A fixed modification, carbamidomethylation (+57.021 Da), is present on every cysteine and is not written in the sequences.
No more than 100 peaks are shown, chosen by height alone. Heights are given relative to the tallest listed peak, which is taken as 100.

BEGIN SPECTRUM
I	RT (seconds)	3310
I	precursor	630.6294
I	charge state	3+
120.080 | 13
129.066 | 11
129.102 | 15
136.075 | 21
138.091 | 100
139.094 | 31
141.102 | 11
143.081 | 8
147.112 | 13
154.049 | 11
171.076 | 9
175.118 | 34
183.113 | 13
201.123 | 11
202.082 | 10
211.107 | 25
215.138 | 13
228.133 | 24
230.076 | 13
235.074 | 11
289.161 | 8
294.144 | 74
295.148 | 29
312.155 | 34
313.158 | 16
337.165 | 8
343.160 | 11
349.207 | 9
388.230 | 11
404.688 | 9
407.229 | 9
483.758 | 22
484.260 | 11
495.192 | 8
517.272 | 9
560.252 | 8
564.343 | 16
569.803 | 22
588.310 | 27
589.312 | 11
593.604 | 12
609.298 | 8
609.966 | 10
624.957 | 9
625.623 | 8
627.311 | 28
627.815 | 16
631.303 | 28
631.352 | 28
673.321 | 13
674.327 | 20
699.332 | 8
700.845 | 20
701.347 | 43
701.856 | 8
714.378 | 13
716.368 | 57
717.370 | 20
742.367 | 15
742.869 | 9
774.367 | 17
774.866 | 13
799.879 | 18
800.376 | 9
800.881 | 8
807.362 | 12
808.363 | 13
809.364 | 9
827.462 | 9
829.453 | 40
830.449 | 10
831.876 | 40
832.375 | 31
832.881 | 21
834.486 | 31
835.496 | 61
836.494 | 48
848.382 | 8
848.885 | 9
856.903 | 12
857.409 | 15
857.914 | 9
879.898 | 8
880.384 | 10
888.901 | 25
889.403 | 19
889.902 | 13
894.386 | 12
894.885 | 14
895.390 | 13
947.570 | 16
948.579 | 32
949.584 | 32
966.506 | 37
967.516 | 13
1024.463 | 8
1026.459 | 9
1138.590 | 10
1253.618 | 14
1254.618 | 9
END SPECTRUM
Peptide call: INDM[+15.9949]FDTAHIQAEVNR, firm, 99%
Formula: C79H124N24O28S
Matched intensity: 44%
Bonds covered: 14 of 15
Protein match: Putative DNA double-strand break repair Rad50 ATPase (NVIE_016790, A0A060HKE6)
Organism: Nitrososphaera viennensis
Assignments: {"175.118": "y1", "289.161": "y2", "388.230": "y3", "517.272": "y4", "588.310": "y5", "716.368": "y6", "829.453": "y7", "966.506": "y8", "483.758": "y8^2", "1138.590": "y10", "569.803": "y10^2", "1253.618": "y11", "627.311": "y11^2", "700.845": "y12^2", "774.367": "y13^2", "831.876": "y14^2", "888.901": "y15^2", "228.133": "b2", "343.160": "b3", "699.332": "y6-NH3", "742.367": "y13-CH4SO^2", "799.879": "y14-CH4SO^2", "856.903": "y15-CH4SO^2", "879.898": "y15-H2O^2", "880.384": "y15-NH3^2", "211.107": "b2-NH3", "609.298": "precursor-CH4SO^3", "624.957": "precursor-NH3^3", "120.080": "immonium F", "484.260": "y8^2 M+1", "589.312": "y5 M+1", "627.815": "y11^2 M+1", "717.370": "y6 M+1", "742.869": "y13-CH4SO^2 M+1", "774.866": "y13^2 M+1", "800.376": "y14-CH4SO^2 M+1", "800.881": "y14-CH4SO^2 M+2", "830.449": "y7 M+1", "832.375": "y14^2 M+1", "832.881": "y14^2 M+2", "857.409": "y15-CH4SO^2 M+1", "857.914": "y15-CH4SO^2 M+2", "889.403": "y15^2 M+1", "889.902": "y15^2 M+2", "967.516": "y8 M+1", "1254.618": "y11 M+1"}

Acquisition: Species: Nitrososphaera viennensis EN76. Membranes from ultracentrifugation, DDM extraction, BN-PAGE; AMO band cut and cross-linked in-gel with DSSO, trypsin digestion; nano-LC (UltiMate 3000 RSLC) on Q Exactive HF-X, with or without FAIMS at CV -40/-55/-70 V. Conditions of this sample: strain: EN76; material: membrane protein complex (ammonia monooxygenase band); treatment: DSSO cross-linking; medium: freshwater medium with ammonium chloride and pyruvate, continuous culture; extract: DDM membrane extract, BN-PAGE band 7. The digesting enzyme was trypsin. MS2 fragmentation method: HCD.